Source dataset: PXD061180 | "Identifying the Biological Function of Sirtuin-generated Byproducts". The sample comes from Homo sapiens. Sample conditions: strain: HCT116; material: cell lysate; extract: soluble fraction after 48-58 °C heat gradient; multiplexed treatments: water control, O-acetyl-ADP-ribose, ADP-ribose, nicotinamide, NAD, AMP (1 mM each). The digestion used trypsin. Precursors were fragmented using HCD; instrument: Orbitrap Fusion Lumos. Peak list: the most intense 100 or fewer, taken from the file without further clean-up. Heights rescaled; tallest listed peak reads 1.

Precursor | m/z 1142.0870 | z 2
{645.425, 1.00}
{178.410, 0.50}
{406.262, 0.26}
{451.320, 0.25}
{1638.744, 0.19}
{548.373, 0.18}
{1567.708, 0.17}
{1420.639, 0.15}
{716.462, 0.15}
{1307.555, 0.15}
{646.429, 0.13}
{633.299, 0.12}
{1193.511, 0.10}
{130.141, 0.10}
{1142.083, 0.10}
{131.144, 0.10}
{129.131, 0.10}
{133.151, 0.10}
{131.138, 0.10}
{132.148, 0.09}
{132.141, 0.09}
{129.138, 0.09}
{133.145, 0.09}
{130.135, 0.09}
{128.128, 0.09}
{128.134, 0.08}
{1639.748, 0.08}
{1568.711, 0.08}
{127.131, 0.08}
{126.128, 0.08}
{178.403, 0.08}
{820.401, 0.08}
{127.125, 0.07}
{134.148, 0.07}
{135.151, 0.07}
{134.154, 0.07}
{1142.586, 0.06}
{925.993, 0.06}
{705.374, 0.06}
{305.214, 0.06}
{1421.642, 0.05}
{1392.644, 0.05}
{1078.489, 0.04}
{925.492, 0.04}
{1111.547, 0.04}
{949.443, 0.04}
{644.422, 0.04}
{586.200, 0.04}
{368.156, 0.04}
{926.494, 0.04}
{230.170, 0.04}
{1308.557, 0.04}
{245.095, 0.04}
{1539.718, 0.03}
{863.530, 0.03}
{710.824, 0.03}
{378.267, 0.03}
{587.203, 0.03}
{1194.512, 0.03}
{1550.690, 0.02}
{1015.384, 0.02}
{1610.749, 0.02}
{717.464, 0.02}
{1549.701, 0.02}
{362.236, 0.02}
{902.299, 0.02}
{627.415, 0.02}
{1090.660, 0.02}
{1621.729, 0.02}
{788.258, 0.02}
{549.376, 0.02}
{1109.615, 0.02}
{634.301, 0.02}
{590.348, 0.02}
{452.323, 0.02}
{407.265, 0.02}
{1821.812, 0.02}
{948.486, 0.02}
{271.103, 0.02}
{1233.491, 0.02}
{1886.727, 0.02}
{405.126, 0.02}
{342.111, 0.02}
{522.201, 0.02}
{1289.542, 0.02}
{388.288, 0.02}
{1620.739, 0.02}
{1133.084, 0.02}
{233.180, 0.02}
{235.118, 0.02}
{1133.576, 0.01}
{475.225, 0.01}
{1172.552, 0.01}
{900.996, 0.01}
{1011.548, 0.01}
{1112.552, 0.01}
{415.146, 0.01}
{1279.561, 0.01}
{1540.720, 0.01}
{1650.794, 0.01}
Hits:
1) (tmtpro)-TPSDDEEDNLFAPPK(tmtpro) (confidence 99%)
Elemental formula: C88[13C]14H157N19[15N]4O35; Precursor mass error: +1.4 ppm; Matched intensity: 78%; Bond coverage: 13 of 14; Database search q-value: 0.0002; Neutral mass: 2282.159 Da; Order not shown by the fragments: P2-S3
Fragment matches: 645.425 -> y(3); 406.262 -> b(1); 451.320 -> y(1); 1638.744 -> b(12); 548.373 -> y(2); 1567.708 -> b(11); 1420.639 -> b(10); 716.462 -> y(4); 1307.555 -> b(9); 646.429 -> y(3) iso1; 1193.511 -> b(8); 130.141 -> reporter; 1142.083 -> precursor^2; 131.144 -> reporter; 129.131 -> reporter; 133.151 -> reporter; 131.138 -> reporter; 132.148 -> reporter; 132.141 -> reporter; 129.138 -> reporter; 133.145 -> reporter; 130.135 -> reporter; 128.128 -> reporter; 128.134 -> reporter; 1639.748 -> b(12) iso1; 1568.711 -> b(11) iso1; 127.131 -> reporter; 126.128 -> reporter; 820.401 -> b(5); 127.125 -> reporter; 134.148 -> reporter; 135.151 -> reporter; 134.154 -> reporter; 1142.586 -> precursor^2 iso1; 705.374 -> b(4); 305.214 -> intact tag; 1421.642 -> b(10) iso1; 1392.644 -> a(10); 1078.489 -> b(7); 949.443 -> b(6); 1308.557 -> b(9) iso1; 1539.718 -> a(11); 863.530 -> y(5); 378.267 -> a(1); 1194.512 -> b(8) iso1; 1550.690 -> b(11)-17; 1610.749 -> a(12); 717.464 -> y(4) iso1; 1549.701 -> b(11)-18; 627.415 -> y(3)-18; 1090.660 -> y(7); 1621.729 -> b(12)-17; 549.376 -> y(2) iso1; 590.348 -> b(3); 452.323 -> y(1) iso1; 407.265 -> b(1) iso1; 1289.542 -> b(9)-18; 1620.739 -> b(12)-18; 1133.084 -> precursor-18^2; 415.146 -> int(PSDD); 1279.561 -> a(9); 1540.720 -> a(11) iso1